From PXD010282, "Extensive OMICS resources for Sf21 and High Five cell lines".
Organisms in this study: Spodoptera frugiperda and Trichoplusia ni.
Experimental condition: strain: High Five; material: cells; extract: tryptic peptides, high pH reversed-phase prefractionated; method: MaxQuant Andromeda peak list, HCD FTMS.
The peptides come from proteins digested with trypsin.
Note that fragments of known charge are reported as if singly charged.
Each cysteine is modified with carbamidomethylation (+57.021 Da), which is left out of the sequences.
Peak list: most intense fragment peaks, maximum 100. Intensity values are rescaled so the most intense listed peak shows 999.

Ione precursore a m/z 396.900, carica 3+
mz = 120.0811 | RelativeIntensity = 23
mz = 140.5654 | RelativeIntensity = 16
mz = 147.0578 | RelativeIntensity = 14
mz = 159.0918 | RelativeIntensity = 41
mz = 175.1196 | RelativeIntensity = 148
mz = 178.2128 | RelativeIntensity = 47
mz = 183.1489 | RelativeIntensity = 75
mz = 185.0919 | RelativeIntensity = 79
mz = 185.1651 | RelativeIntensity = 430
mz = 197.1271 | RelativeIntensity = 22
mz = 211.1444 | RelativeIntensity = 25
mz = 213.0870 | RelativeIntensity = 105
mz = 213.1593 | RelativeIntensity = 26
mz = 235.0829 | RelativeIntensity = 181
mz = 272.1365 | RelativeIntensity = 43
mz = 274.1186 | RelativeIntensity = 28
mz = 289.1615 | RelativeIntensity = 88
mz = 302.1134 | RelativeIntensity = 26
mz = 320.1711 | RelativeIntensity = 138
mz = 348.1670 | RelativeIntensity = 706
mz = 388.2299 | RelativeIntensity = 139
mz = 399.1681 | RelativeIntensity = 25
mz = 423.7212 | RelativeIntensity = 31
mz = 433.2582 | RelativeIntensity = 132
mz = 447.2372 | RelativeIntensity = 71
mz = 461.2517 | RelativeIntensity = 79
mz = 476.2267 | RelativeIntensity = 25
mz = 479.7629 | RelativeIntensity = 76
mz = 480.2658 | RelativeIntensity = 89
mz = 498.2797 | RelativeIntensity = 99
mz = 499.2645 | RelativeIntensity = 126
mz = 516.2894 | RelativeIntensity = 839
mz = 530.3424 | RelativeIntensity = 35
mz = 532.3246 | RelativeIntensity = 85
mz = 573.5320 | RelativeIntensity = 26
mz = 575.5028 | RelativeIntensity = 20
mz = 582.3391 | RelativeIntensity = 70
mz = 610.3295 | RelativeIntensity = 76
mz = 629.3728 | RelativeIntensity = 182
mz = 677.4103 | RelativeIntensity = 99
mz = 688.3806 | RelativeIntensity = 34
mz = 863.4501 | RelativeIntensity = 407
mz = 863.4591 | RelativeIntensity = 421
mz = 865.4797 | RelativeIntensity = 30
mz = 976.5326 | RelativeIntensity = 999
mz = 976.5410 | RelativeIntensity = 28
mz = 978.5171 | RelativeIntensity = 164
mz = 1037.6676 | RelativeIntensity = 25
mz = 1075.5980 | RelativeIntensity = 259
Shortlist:
1. LVID[-18.0106]HIQVNR: 0.90
PTMs: dehydration on D4
Intensity explained: 72%
Bond coverage: 8 of 9
Order taken from the database: D4-H5
Labelled peaks: 976.53 y8, 516.29 y4, 348.17 int(ID[-18.0106]H), 185.17 a2, 863.45 y7, 1075.60 y9, 629.37 y5, 235.08 int(D[-18.0106]H), 175.12 y1, 388.23 y3, 499.26 y4-NH3, 498.28 y4-H2O, 480.27 y8-H2O 2+ isotope, 289.16 y2, 461.25 int(ID[-18.0106]HI), 479.76 y8-H2O 2+, 447.24 int(VID[-18.0106]H), 272.14 y2-NH3, 213.16 b2, 476.23 int(D[-18.0106]HIQ)